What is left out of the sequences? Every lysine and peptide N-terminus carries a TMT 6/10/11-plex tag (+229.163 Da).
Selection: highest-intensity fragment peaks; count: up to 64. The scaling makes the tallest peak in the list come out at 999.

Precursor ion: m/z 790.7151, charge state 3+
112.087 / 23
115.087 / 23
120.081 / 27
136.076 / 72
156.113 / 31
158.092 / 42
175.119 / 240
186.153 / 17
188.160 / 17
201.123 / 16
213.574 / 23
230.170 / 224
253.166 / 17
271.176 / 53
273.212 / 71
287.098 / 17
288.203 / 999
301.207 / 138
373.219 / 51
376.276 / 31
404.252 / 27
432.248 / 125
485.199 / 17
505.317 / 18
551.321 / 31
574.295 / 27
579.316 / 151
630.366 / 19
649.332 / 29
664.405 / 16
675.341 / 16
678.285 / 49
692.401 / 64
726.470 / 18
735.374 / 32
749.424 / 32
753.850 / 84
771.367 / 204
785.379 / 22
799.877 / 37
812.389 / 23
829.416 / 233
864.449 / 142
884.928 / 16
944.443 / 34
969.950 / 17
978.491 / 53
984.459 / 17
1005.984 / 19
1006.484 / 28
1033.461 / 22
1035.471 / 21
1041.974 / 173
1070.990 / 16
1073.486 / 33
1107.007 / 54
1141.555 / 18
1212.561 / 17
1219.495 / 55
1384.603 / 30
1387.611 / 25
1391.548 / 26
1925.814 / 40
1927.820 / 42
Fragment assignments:
175.119,y1
288.203,y2
574.295,y5
675.341,y6
829.416,y8
944.443,y9
1073.486,y10
753.850,y13++
969.950,y17++
1035.471,y18++
301.207,b1
432.248,b2
579.316,b3
692.401,b4
749.424,b5
864.449,b6
978.491,b7
1141.555,b8
649.332,b9++
771.367,b11++
799.877,b12++
984.459,b16++
1041.974,b17++
158.092,y1-NH3
271.176,y2-NH3
812.389,y8-NH3
1212.561,y11-NH3
1033.461,b17-NH3++
273.212,a1
404.252,a2
551.321,a3
664.405,a4
287.098,int GDN
485.199,int PTGND
112.087,immonium R-NH3
120.081,immonium F
136.076,immonium Y
230.170,cleaved tag
Putative peptide: AMFLGDNYREDGPTGNDIR (prob. 0.99)
Modifications: only the fixed ones
Elemental formula: C98[13C]4H157N28[15N]O34S
Error: -1.6 ppm
Share of listed intensity explained: 83%
Cleavages seen: 17 of 18
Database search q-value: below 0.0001
Protein's organism: Equus caballus

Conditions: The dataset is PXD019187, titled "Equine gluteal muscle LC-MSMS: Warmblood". This one is from Equus caballus. Sample conditions: strain: Warmblood; material: gluteus medius muscle; mixed groups: myofibrillar myopathy and control horses in one TMT10 set; extract: RIPA buffer protein extract, tryptic peptides. Enzymatic digestion was performed using trypsin. The data come from Q Exactive HF.